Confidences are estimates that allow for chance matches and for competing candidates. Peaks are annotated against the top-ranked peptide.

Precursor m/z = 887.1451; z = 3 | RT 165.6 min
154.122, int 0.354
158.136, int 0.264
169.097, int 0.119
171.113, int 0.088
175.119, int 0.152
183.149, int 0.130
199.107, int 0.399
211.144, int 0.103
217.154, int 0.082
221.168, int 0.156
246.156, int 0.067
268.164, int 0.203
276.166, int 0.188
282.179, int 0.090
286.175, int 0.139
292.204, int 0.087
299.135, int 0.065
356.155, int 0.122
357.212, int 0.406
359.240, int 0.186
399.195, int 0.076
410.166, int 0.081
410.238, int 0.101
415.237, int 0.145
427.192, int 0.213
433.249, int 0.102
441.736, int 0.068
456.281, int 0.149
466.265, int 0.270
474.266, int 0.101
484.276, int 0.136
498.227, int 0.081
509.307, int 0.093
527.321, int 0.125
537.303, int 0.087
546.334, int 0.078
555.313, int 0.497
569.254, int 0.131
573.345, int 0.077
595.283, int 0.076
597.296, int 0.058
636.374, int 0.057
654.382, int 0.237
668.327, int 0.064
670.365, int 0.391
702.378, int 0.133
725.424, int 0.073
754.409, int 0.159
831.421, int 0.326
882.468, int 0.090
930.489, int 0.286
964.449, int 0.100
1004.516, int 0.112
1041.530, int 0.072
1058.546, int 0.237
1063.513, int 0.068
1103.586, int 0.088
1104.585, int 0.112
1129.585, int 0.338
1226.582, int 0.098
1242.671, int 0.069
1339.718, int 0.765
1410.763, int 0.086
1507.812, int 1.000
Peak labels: y1 (175.12); y10 (1058.55); y11 (1129.59); y12 (1242.67); y13 (1339.72); y13++ (670.37); y14 (1410.76); y15 (1507.81); y15++ (754.41); b2 (169.10); y10-NH3 (1041.53); internal IAT-H2O (268.16); internal API (282.18); internal IAT (286.18)
Peptide: PAPASAPPPPPATPAPIATPADLDASLR, 0.50; alternatively PAPASAPPPPPATPAIPATPADLDASLR, 0.10
Two adjacent residues could be the other way round.
Observed mass: 2658.413 Da

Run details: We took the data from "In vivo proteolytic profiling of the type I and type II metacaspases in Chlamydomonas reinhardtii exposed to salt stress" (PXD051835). The sample under study is from Chlamydomonas reinhardtii. Recorded for this sample: material: cells; extract: N-terminal peptides enriched by strong cation exchange; mix: wild type (light label) and metacaspase mutant (heavy label). enzyme=trypsin. Precursors were fragmented using HCD; instrument: Q Exactive HF.